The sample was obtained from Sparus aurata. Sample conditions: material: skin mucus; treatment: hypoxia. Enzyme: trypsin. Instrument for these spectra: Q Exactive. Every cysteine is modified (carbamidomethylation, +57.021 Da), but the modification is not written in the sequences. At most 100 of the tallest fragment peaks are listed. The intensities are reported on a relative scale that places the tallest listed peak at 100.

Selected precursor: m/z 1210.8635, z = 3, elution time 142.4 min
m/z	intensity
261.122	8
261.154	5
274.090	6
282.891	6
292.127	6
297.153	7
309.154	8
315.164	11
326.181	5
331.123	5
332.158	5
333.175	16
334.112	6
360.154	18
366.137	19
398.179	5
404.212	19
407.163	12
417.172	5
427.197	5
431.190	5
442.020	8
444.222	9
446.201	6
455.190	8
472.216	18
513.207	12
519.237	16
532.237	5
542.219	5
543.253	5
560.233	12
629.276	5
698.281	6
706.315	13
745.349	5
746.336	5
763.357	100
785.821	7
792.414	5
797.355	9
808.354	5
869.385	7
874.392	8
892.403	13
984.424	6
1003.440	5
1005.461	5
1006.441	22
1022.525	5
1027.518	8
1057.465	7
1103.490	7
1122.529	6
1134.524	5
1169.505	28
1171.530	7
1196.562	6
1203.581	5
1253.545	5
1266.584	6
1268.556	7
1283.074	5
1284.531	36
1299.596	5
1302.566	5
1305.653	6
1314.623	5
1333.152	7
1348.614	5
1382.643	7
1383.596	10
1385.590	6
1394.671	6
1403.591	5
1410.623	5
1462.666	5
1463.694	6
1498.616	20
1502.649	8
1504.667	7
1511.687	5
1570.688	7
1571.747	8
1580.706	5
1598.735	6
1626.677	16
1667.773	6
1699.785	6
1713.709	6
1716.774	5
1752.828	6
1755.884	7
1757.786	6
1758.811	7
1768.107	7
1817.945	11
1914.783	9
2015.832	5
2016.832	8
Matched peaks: 333.175 -> y3 +EGK | 404.212 -> y4 +A | 519.237 -> y5 +D | 763.357 -> y7 +PF | 892.403 -> y8 +E | 1006.441 -> y9 +N | 1169.505 -> y10 +Y | 1284.531 -> y11 +D | 1383.596 -> y12 +V | 1498.616 -> y13 +D | 1626.677 -> y15 +GA | 1713.709 -> y16 +S | 1914.783 -> y18 +SN | 2015.832 -> y19 +T | 332.158 -> b3 +SFP | 446.201 -> b4 +N | 543.253 -> b5 +P | 706.315 -> b6 +Y | 1103.490 -> b9 +PNW | 1403.591 -> b12 +DQG | 1502.649 -> b13 +V | 1716.774 -> b15 +LT | 315.164 -> y3-H2O | 745.349 -> y7-H2O | 746.336 -> y7-NH3 | 874.392 -> y8-H2O | 1385.590 -> b12-H2O | 261.122 -> internal PY | 309.154 -> internal PNP | 331.123 -> internal SGAD | 360.154 -> internal PFD | 398.179 -> internal PNW | 431.190 -> internal PFDA | 472.216 -> internal PNPY | 513.207 -> internal PNWD | 560.233 -> internal PFDAE | 698.281 -> internal PNWDQG | 2016.832 -> y19 13C
Suggested sequence: SFPNPYPNWDQGVLTSNSGADVDYNEPFDAEGK
Estimated confidence: 99%
Molecular formula: C161H224N40O57; Monoisotopic mass: 3629.5859 Da; Intensity explained: 56%; Bonds covered: 21 of 32; Residues whose order the peaks leave open: S1-P3, P7-W9, D10-G12, S16-N17, G19-A20, P27-F28, E31-K33